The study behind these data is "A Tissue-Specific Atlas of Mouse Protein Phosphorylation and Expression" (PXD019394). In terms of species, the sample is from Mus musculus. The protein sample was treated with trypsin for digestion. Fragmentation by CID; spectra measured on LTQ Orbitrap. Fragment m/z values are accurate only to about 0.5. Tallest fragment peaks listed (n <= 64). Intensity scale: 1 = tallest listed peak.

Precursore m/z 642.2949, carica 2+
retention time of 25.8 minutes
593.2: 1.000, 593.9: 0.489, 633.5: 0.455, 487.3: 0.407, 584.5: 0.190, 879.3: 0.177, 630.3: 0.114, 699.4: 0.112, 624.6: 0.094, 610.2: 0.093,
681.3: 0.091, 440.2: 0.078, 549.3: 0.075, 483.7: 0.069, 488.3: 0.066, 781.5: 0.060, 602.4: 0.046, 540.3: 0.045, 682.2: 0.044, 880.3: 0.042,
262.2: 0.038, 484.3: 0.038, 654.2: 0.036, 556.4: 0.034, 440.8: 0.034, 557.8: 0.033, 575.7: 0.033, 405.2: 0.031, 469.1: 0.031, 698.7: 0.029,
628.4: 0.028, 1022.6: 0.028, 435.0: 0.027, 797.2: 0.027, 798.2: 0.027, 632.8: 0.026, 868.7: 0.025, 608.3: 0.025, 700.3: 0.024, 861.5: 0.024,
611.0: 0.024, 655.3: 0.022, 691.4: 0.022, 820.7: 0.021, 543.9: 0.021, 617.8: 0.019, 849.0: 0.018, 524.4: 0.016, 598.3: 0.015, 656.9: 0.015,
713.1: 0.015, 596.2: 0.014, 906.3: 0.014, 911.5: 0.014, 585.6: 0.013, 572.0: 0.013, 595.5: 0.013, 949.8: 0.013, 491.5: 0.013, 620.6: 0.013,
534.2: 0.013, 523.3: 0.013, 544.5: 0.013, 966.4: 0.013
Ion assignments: 262.2 = y2 | 487.3 = y4 | 654.2 = y5 | 879.3 = y7 | 440.2 = y7^2 | 483.7 = y8^2 | 549.3 = y9^2 | 405.2 = b4 | 630.3 = b6 | 797.2 = b7 | 781.5 = y7-H3PO4 | 543.9 = y10-H3PO4^2 | 699.4 = b7-H3PO4 | 593.2 = prec-H3PO4^2 | 633.5 = prec-H2O^2 | 488.3 = y4 13C | 700.3 = b7-H3PO4 13C | 880.3 = y7 13C
Best hit: VSMSPKS[Phospho]PQSR
Estimated probability: 99%
Chemical formula: C49H87N16O20PS
Mass error: +0.9 ppm
Intensity explained: 60%
Bonds covered: 6 of 10
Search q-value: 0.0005
Organism: Mus musculus
Residues the ladder does not order: V1-S2, P5-K6, P8-Q9, S10-R11